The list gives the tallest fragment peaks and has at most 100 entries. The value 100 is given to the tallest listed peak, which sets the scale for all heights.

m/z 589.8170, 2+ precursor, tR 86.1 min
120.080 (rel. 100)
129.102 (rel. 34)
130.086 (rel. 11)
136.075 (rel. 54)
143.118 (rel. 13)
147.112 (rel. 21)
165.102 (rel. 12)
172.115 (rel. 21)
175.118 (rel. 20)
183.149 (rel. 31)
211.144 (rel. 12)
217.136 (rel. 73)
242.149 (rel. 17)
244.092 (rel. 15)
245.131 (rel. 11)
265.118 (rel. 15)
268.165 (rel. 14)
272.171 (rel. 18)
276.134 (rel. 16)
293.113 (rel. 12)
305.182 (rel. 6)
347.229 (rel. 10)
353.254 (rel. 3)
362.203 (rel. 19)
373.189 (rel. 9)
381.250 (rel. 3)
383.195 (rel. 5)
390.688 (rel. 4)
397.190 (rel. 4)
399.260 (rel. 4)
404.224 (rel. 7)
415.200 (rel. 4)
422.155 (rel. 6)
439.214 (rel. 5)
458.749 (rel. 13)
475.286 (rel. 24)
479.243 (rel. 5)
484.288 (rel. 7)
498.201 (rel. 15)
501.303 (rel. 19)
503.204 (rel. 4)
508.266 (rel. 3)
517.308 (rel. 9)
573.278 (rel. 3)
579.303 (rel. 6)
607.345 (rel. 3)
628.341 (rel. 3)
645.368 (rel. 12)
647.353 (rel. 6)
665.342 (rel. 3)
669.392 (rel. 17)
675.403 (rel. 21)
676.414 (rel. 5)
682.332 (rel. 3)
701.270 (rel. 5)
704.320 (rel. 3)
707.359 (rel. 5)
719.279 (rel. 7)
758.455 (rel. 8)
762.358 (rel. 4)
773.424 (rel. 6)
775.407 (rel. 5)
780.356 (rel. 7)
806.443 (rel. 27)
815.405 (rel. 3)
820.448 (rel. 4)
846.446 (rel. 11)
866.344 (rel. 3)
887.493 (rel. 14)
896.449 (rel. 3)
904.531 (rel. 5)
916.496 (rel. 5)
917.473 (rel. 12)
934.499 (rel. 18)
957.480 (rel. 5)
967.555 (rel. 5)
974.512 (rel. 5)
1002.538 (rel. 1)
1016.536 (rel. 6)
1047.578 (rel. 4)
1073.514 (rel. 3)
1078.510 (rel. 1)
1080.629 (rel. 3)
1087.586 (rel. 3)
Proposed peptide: MLQMSILGSAK (secure, 99%)
PTMs: none | Elemental formula: C50H91N13O15S2 | Theoretical neutral mass: 1177.6199 Da | Error: -0.4 ppm | Explained intensity: 31% | Cleavages seen: 8 of 10 | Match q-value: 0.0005 | Source protein: Fatty acid synthase (FASN, P49327) | Residues: 1033-1043 | Species: Homo sapiens | Measured neutral mass: 1177.619 Da | Residues whose order the peaks leave open: S5-I6, S9-A10
Ions assigned: y1 147.112 | y3 305.182 | y4 362.203 | y5 475.286 | y7 675.403 | y8 806.443 | y9 934.499 | y10 1047.578 | b2 245.131 | b3 373.189 | y1-H2O 129.102 | y1-NH3 130.086 | y9-H2O 916.496 | y9-NH3 917.473 | y9-H2O++ 458.749 | a2 217.136

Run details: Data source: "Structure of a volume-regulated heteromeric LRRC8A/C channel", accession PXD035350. Organisms in this study: Homo sapiens and Mus musculus. Enzyme: trypsin. Measured on Orbitrap Exploris 480.